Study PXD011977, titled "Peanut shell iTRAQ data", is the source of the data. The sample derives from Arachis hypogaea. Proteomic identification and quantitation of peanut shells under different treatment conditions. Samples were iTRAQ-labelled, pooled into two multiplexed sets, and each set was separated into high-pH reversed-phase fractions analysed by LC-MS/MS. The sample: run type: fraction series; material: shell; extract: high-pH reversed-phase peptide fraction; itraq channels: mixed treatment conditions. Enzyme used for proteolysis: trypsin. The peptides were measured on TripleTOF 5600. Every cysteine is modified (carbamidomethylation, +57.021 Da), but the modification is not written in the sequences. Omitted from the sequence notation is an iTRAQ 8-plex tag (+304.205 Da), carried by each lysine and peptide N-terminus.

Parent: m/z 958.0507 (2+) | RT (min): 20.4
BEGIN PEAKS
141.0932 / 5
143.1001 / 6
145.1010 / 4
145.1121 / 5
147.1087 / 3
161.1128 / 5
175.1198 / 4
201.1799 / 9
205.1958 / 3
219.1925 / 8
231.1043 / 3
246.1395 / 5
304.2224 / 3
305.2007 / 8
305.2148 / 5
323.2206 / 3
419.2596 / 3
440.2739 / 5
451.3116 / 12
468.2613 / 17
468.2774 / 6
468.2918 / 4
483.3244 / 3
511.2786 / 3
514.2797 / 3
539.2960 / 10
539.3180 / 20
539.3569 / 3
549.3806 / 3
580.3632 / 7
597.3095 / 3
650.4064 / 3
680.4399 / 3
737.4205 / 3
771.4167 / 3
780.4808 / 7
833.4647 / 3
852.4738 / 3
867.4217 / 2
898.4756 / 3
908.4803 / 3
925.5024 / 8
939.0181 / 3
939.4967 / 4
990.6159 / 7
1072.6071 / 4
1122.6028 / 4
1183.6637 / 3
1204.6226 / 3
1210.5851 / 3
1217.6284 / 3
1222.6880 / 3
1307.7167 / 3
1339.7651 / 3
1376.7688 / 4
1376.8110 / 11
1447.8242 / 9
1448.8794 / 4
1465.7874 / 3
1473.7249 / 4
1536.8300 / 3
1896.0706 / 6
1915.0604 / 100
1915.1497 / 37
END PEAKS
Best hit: YAPTTSPLSIEK
Probability: 99%
Theoretical neutral mass: 1914.0924 Da
Intensity explained: 23%
Fragment matches:
BEGIN PEAKS
141.0932 / 5 "?"
143.1001 / 6 "?"
145.1010 / 4 "?"
145.1121 / 5 "?"
147.1087 / 3 "?"
161.1128 / 5 "?"
175.1198 / 4 "?"
201.1799 / 9 "?"
205.1958 / 3 "?"
219.1925 / 8 "?"
231.1043 / 3 "?"
246.1395 / 5 "?"
304.2224 / 3 "?"
305.2007 / 8 "?"
305.2148 / 5 "intact tag"
323.2206 / 3 "?"
419.2596 / 3 "?"
440.2739 / 5 "a1"
451.3116 / 12 "y1"
468.2613 / 17 "?"
468.2774 / 6 "b1"
468.2918 / 4 "?"
483.3244 / 3 "?"
511.2786 / 3 "?"
514.2797 / 3 "?"
539.2960 / 10 "?"
539.3180 / 20 "b2"
539.3569 / 3 "?"
549.3806 / 3 "?"
580.3632 / 7 "y2"
597.3095 / 3 "?"
650.4064 / 3 "?"
680.4399 / 3 "?"
737.4205 / 3 "b4"
771.4167 / 3 "?"
780.4808 / 7 "y4"
833.4647 / 3 "?"
852.4738 / 3 "?"
867.4217 / 2 "?"
898.4756 / 3 "?"
908.4803 / 3 "?"
925.5024 / 8 "b6"
939.0181 / 3 "?"
939.4967 / 4 "?"
990.6159 / 7 "y6"
1072.6071 / 4 "?"
1122.6028 / 4 "?"
1183.6637 / 3 "?"
1204.6226 / 3 "?"
1210.5851 / 3 "?"
1217.6284 / 3 "?"
1222.6880 / 3 "?"
1307.7167 / 3 "?"
1339.7651 / 3 "?"
1376.7688 / 4 "?"
1376.8110 / 11 "y10"
1447.8242 / 9 "y11"
1448.8794 / 4 "?"
1465.7874 / 3 "?"
1473.7249 / 4 "?"
1536.8300 / 3 "?"
1896.0706 / 6 "?"
1915.0604 / 100 "?"
1915.1497 / 37 "?"
END PEAKS